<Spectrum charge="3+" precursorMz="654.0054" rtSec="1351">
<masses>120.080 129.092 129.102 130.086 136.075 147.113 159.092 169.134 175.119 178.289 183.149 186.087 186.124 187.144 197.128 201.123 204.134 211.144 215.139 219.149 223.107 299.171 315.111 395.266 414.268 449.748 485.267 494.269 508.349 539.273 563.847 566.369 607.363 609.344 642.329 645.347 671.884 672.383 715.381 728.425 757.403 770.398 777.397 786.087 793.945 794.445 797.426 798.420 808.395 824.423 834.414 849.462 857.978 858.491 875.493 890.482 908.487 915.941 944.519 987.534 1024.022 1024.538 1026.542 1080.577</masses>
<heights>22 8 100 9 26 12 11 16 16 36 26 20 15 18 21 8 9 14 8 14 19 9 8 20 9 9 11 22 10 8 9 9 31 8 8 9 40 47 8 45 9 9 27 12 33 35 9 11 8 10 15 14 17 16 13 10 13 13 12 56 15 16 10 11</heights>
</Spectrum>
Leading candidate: ANLSAVQASMPLTSEEALK
Confidence: 90%
Alternative assignments: n/a
Chemical formula: C83H142N22O30S; Calculated mass: 1958.9983 Da; Share of listed intensity explained: 25%; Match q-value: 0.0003; Species: Mus musculus; Measured neutral mass: 1958.994 Da; Order not shown by the fragments: A1-N2, S4-M10, T13-L18
Annotated peaks: 147.113 = y1 | 777.397 = y7 | 890.482 = y8 | 987.534 = y9 | 494.269 = y9++ | 186.087 = b2 | 299.171 = b3 | 129.102 = y1-H2O | 130.086 = y1-NH3 | 485.267 = y9-H2O++ | 824.423 = b9-H2O

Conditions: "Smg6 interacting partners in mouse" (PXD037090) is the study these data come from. Source organism: Mus musculus. The digesting enzyme was trypsin. For these measurements the instrument was LTQ Orbitrap Elite and fragmentation was done by HCD.